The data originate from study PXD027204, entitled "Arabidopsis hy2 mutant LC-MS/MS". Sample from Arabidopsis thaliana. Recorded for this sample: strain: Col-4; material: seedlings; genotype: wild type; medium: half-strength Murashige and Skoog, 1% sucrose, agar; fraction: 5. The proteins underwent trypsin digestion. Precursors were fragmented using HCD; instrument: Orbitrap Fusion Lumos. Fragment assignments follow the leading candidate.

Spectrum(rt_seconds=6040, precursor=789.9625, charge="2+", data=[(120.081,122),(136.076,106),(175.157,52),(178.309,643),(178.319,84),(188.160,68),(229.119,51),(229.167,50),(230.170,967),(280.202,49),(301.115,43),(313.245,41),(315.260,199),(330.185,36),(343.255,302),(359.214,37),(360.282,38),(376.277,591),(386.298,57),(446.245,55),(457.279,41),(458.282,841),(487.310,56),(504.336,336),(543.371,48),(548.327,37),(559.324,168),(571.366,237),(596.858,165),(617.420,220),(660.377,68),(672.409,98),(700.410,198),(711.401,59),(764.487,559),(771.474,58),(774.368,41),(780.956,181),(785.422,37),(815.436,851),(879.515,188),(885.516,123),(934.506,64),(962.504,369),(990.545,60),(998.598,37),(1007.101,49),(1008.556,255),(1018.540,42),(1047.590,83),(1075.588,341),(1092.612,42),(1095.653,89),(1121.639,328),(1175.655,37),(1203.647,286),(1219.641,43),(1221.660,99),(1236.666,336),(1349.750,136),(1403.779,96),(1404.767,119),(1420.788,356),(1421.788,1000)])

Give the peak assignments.
376.277 (y(1) +K[TMT6plex]) | 504.336 (y(2) +Q) | 617.420 (y(3) +L) | 764.487 (y(4) +F) | 879.515 (y(5) +D) | 1008.556 (y(6) +E) | 1121.639 (y(7) +I) | 1236.666 (y(8) +D) | 343.255 (b(1) +[TMT6plex]-L) | 458.282 (b(2) +D) | 571.366 (b(3) +I) | 700.410 (b(4) +E) | 815.436 (b(5) +D) | 962.504 (b(6) +F) | 1075.588 (b(7) +L) | 1203.647 (b(8) +Q) | 487.310 (y(2)-NH3) | 990.545 (y(6)-H2O) | 1219.641 (y(8)-NH3) | 315.260 (a(1)) | 543.371 (a(3)) | 672.409 (a(4)) | 934.506 (a(6)) | 1047.590 (a(7)) | 1175.655 (a(8)) | 780.956 (precursor-H2O++) | 229.119 (int. DI) | 120.081 (Imm-F) | 230.170 (cleaved tag)

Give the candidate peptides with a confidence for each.
[TMT6plex]-LDIEDFLQK[TMT6plex] (confident, 99%)

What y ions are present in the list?
y1, y2, y3, y4, y5, y6, y7 and y8.